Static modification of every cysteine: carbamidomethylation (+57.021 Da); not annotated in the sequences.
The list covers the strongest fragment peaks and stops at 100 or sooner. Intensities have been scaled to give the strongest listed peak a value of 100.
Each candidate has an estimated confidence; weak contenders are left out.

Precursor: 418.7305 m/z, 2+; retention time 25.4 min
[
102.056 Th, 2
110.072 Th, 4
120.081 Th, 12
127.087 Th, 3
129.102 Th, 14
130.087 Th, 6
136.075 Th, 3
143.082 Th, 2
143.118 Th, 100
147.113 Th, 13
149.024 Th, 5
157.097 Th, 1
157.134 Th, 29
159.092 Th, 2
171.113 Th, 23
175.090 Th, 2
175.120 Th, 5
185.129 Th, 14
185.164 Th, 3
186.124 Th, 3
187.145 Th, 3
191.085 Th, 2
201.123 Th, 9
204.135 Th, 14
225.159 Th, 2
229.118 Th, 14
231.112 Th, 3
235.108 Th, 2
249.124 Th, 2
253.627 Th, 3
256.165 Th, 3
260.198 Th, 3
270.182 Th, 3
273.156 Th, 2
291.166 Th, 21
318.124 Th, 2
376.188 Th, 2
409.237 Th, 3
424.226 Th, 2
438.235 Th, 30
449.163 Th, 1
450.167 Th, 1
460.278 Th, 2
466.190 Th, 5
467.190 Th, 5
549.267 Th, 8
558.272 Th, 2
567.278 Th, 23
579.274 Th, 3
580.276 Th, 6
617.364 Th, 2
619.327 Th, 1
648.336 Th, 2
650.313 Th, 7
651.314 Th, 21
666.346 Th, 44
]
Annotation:
147.113,y1+
204.135,y2+
291.166,y3+
438.235,y4+
567.278,y5+
666.346,y6+
171.113,b2+
270.182,b3+
129.102,y1-H2O+
130.087,y1-NH3+
186.124,y2-H2O+
273.156,y3-H2O+
549.267,y5-H2O+
648.336,y6-H2O+
143.118,a2+
201.123,VE-CO internal
229.118,VE internal
235.108,FS internal
376.188,VEF internal
102.056,Imm-E
120.081,Imm-F
Plausible peptides: {"GIVEFSGK": 0.99}
Theoretical neutral mass: 835.4440 Da
Explained intensity: 69%
Bonds covered: 6 of 7
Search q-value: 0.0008
Species: Homo sapiens
Precursor neutral mass: 835.446 Da

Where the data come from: Organism of origin: Homo sapiens. Sample details: strain: U2OS; material: cells. The peptides come from proteins digested with trypsin. The experiment used Q Exactive as its mass spectrometer.